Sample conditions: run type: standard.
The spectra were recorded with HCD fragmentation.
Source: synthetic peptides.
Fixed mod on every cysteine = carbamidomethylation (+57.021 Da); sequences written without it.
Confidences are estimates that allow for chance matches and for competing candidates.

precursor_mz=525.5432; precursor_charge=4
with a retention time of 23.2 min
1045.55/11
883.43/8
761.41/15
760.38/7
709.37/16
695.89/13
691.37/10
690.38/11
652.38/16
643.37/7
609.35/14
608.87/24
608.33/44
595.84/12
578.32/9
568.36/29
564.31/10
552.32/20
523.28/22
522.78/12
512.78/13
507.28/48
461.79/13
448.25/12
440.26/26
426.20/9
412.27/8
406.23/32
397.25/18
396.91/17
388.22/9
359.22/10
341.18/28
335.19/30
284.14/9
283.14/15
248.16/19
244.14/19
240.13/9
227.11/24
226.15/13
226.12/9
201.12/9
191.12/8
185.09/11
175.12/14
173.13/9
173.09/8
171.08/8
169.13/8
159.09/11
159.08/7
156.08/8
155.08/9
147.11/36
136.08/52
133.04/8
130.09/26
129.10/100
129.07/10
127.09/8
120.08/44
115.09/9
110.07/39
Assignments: imm F 120.08 | y1-H2O 129.10 | y1-NH3 130.09 | imm Y 136.08 | y1 147.11 | internal TA-H2O 155.08 | internal AS 159.08 | y3-H2O(2+) 159.09 | internal TA 173.09 | internal LS-CO 173.13 | internal LS 201.12 | internal KP 226.15 | b2-NH3 227.11 | b2 244.14 | y2 248.16 | y3 335.19 | y4-H2O 388.22 | b7(2+) 397.25 | y4 406.23 | a4 412.27 | b4 440.26 | b8-H2O(2+) 461.79 | y5 507.28 | b9(2+) 552.32 | b5 568.36 | y6 608.33 | b10(2+) 608.87 | b11-H2O(2+) 643.37 | b11(2+) 652.38 | y7-H2O 691.37 | b12(2+) 695.89 | y7 709.37 | y9 883.43
Hits: {"SRPVKPKFYLSSTTTASTK": "99%"}
Mods: none; Monoisotopic mass: 2098.1423 Da; Share of listed intensity explained: 66%; Bonds covered: 14 of 18; Observed mass: 2098.144 Da